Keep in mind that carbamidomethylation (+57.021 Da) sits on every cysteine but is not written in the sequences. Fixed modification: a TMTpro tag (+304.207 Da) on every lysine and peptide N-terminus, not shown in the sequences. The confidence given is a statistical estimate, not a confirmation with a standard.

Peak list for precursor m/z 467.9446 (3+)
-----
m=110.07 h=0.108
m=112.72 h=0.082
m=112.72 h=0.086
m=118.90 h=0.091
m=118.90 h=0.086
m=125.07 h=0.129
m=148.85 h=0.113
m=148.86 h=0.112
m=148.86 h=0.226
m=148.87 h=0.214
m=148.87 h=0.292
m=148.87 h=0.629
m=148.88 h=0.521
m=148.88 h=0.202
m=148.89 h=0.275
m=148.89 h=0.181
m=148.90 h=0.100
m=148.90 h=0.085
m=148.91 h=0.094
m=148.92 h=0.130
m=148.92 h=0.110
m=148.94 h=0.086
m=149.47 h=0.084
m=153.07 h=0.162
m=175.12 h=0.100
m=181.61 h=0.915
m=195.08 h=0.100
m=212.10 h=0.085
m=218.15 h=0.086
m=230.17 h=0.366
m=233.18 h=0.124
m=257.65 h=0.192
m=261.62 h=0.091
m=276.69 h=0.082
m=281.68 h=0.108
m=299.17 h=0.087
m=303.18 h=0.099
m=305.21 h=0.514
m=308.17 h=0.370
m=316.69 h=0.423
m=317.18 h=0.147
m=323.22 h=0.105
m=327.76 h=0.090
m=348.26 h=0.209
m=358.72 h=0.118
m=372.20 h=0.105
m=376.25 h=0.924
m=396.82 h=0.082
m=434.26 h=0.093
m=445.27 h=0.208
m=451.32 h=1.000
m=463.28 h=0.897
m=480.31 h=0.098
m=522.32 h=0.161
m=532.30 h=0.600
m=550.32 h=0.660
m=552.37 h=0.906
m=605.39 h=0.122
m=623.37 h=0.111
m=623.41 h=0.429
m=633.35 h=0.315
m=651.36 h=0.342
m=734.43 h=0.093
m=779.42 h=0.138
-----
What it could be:
  ASSTQATK | 0.99
Calculated monoisotopic mass: 1400.8120 Da; Protein match: U4/U6 small nuclear ribonucleoprotein Prp4 (PRPF4, O43172); Protein positions: 6-13; Neutral mass: 1400.812 Da
Peak assignments:
276.69 → y2^2
305.21 → intact tag
348.26 → a1
376.25 → b1
445.27 → b2-18
451.32 → y1
463.28 → b2
522.32 → a3
532.30 → b3-18
550.32 → b3
552.37 → y2
605.39 → y3-18
623.37 → a4
623.41 → y3
633.35 → b4-18
651.36 → b4
734.43 → y4-17
779.42 → b5

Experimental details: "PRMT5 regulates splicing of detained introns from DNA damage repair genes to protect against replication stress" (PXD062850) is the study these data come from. Sample organism: Homo sapiens. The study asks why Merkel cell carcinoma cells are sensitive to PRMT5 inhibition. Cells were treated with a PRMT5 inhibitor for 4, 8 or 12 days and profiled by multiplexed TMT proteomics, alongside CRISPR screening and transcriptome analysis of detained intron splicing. Sample details: material: Merkel cell carcinoma cells. The proteins were cleaved with trypsin. Run on Orbitrap Eclipse, fragmented with HCD.